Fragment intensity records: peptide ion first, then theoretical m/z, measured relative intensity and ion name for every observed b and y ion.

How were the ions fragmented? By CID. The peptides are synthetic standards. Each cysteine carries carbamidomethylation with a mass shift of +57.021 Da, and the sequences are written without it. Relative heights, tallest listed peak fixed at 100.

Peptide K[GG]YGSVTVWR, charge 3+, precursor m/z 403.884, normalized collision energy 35
136.074  2 (Imm-Y)
175.119  11 (y(1))
181.103  1 (y(2)^2+)
230.637  22 (y(3)^2+)
275.635  6 (b(4)^2+)
281.161  79 (y(4)^2+)
325.169  10 (b(5)^2+)
330.695  7 (y(5)^2+)
361.198  100 (y(2))
374.211  3 (y(6)^2+)
375.693  60 (b(6)^2+)
402.722  3 (y(7)^2+)
425.227  33 (b(7)^2+)
460.267  62 (y(3))
463.230  2 (b(3))
484.253  1 (y(8)^2+)
518.267  6 (b(8)^2+)
550.262  12 (b(4))
561.314  55 (y(4))
649.330  43 (b(5))
660.383  1 (y(5))
750.378  11 (b(6))
849.446  1 (b(7))

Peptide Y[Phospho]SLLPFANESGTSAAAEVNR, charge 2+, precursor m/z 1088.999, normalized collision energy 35
388.230  7 (y(3))
444.153  9 (b(3))
517.273  9 (y(4))
557.237  11 (b(4))
588.310  13 (y(5))
654.290  1 (b(5))
659.347  17 (y(6))
730.384  9 (y(7))
801.358  13 (b(6))
810.884  73 (y(16)^2+)
817.416  13 (y(8))
867.426  33 (y(17)^2+)
872.395  7 (b(7))
918.464  6 (y(9))
923.968  5 (y(18)^2+)
967.484  1 (y(19)^2+)
975.485  15 (y(10))
986.438  5 (b(8))
1062.517  22 (y(11))
1115.481  7 (b(9))
1191.560  10 (y(12))
1202.513  4 (b(10))
1259.534  3 (b(11))
1305.603  23 (y(13))
1360.582  6 (b(12))
1376.640  15 (y(14))
1447.614  3 (b(13))
1518.651  4 (b(14))
1523.708  4 (y(15))
1589.688  5 (b(15))
1620.761  100 (y(16))
1660.725  7 (b(16))
1789.768  5 (b(17))
1888.836  5 (b(18))

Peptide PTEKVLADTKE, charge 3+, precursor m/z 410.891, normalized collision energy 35
148.060  16 (y(1))
199.108  14 (b(2))
228.626  11 (b(4)^2+)
276.155  11 (y(2))
278.160  11 (b(5)^2+)
282.137  5 (y(5)^2+)
328.150  11 (b(3))
334.703  24 (b(6)^2+)
338.679  16 (y(6)^2+)
370.221  16 (b(7)^2+)
377.203  68 (y(3))
388.213  19 (y(7)^2+)
427.735  59 (b(8)^2+)
452.261  22 (y(8)^2+)
456.245  43 (b(4))
478.258  16 (b(9)^2+)
492.230  65 (y(4))
516.782  54 (y(9)^2+)
542.306  27 (b(10)^2+)
555.314  19 (b(5))
563.267  78 (y(5))
567.306  100 (y(10)^2+)
668.398  8 (b(6))
676.351  24 (y(6))
739.435  5 (b(7))
775.420  5 (y(7))
854.462  3 (b(8))
955.509  5 (b(9))

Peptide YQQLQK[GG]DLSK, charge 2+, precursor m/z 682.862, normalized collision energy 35
234.145  12 (y(2))
292.129  50 (b(2))
347.229  19 (y(3))
352.701  6 (y(5)^2+)
420.188  30 (b(3))
462.256  34 (y(4))
473.272  1 (y(7)^2+)
533.272  21 (b(4))
537.301  12 (y(8)^2+)
601.330  6 (y(9)^2+)
609.809  2 (b(9)^2+)
661.330  16 (b(5))
704.394  61 (y(5))
832.452  65 (y(6))
903.468  18 (b(6))
945.536  71 (y(7))
1018.495  18 (b(7))
1073.595  100 (y(8))
1131.579  19 (b(8))
1201.654  3 (y(9))
1218.611  13 (b(9))

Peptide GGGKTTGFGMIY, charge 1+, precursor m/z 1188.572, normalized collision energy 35
401.214  1 (b(5))
502.262  4 (b(6))
559.283  4 (b(7))
706.352  16 (b(8))
763.373  5 (b(9))
788.365  3 (y(7))
889.412  3 (y(8))
894.414  30 (b(10))
1007.498  100 (b(11))
1017.507  2 (y(9))
1074.529  5 (y(10))

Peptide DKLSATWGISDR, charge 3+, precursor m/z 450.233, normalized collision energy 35
175.119  8 (y(1))
189.093  1 (y(3)^2+)
244.129  10 (b(2))
245.635  16 (y(4)^2+)
258.145  9 (b(5)^2+)
274.145  29 (y(5)^2+)
290.146  12 (y(2))
308.669  9 (b(6)^2+)
357.213  13 (b(3))
367.185  64 (y(6)^2+)
377.178  100 (y(3))
401.708  47 (b(7)^2+)
417.709  16 (y(7)^2+)
430.219  97 (b(8)^2+)
444.245  48 (b(4))
486.761  81 (b(9)^2+)
490.262  47 (y(4))
496.743  6 (y(9)^2+)
515.282  10 (b(5))
530.277  15 (b(10)^2+)
547.283  96 (y(5))
553.285  14 (y(10)^2+)
587.791  9 (b(11)^2+)
616.330  37 (b(6))
617.333  42 (y(11)^2+)
733.363  8 (y(6))
802.409  23 (b(7))
859.431  18 (b(8))
1105.564  1 (y(10))

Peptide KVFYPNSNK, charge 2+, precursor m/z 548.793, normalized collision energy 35
228.171  8 (b(2))
231.619  4 (y(4)^2+)
261.156  2 (y(2))
348.188  4 (y(3))
375.239  7 (b(3))
462.231  3 (y(4))
475.740  2 (b(8)^2+)
484.745  2 (y(8)^2+)
538.302  24 (b(4))
559.283  44 (y(5))
635.355  1 (b(5))
722.347  26 (y(6))
749.398  2 (b(6))
836.430  3 (b(7))
869.415  100 (y(7))
950.473  6 (b(8))
968.484  57 (y(8))

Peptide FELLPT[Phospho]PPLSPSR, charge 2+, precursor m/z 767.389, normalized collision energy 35
277.118  22 (b(2))
328.690  1 (y(6)^2+)
359.204  6 (y(3))
390.202  34 (b(3))
446.236  5 (y(4))
467.723  2 (y(8)^2+)
503.286  19 (b(4))
516.250  20 (y(9)^2+)
559.320  3 (y(5))
572.792  11 (y(10)^2+)
600.339  4 (b(5))
629.334  10 (y(11)^2+)
656.373  4 (y(6))
693.855  4 (y(12)^2+)
753.425  33 (y(7))
934.439  4 (y(8))
1031.492  100 (y(9))
1088.543  2 (b(9))
1144.576  5 (y(10))
1175.575  2 (b(10))
1257.660  3 (y(11))

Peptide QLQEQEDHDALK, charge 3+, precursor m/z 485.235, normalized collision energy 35
349.677  11 (y(6)^2+)
414.198  33 (y(7)^2+)
478.228  22 (y(8)^2+)
542.749  100 (y(9)^2+)
606.778  67 (y(10)^2+)

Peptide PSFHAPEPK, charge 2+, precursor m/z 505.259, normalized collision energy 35
147.113  9 (y(1))
185.092  11 (b(2))
235.634  3 (y(4)^2+)
244.166  67 (y(2))
271.153  2 (y(5)^2+)
332.160  7 (b(3))
339.682  19 (y(6)^2+)
373.208  6 (y(3))
383.680  7 (b(7)^2+)
413.216  50 (y(7)^2+)
432.206  23 (b(8)^2+)
456.732  49 (y(8)^2+)
469.219  30 (b(4))
470.261  34 (y(4))
540.257  34 (b(5))
541.298  45 (y(5))
637.309  18 (b(6))
678.357  34 (y(6))
766.352  100 (b(7))
825.425  29 (y(7))
863.405  17 (b(8))
912.457  26 (y(8))

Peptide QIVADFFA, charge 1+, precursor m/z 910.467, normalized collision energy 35
341.218  2 (b(3))
384.192  2 (y(3))
412.255  2 (b(4))
527.282  5 (b(5))
570.256  3 (y(5))
669.324  10 (y(6))
674.351  34 (b(6))
782.408  1 (y(7))
821.419  100 (b(7))

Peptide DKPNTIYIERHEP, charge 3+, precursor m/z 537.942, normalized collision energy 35
244.129  3 (b(2))
269.640  2 (y(4)^2+)
390.704  1 (y(6)^2+)
472.235  2 (y(7)^2+)
556.273  2 (b(5))
579.301  1 (y(9)^2+)
636.323  2 (y(10)^2+)
667.316  4 (y(5))
669.357  2 (b(6))
684.357  100 (b(11)^2+)
748.878  38 (b(12)^2+)
780.400  3 (y(6))
832.420  2 (b(7))
943.463  4 (y(7))

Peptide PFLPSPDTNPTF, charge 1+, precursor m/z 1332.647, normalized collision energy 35
455.265  1 (b(4))
478.230  2 (y(4))
542.297  4 (b(5))
579.277  2 (y(5))
639.350  2 (b(6))
754.377  13 (b(7))
791.357  62 (y(7))
855.425  11 (b(8))
878.389  4 (y(8))
969.468  35 (b(9))
975.442  100 (y(9))
1066.520  5 (b(10))
1088.526  42 (y(10))
1167.568  9 (b(11))

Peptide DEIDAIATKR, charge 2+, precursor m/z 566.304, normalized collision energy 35
175.119  4 (y(1))
245.077  33 (b(2))
294.695  1 (y(5)^2+)
303.214  4 (y(2))
330.214  12 (y(6)^2+)
358.161  7 (b(3))
387.727  12 (y(7)^2+)
404.262  16 (y(3))
444.269  52 (y(8)^2+)
473.188  12 (b(4))
475.299  100 (y(4))
479.248  2 (b(9)^2+)
508.790  58 (y(9)^2+)
544.225  29 (b(5))
588.383  33 (y(5))
657.309  5 (b(6))
659.420  43 (y(6))
728.346  3 (b(7))
774.447  71 (y(7))
829.394  2 (b(8))
887.531  18 (y(8))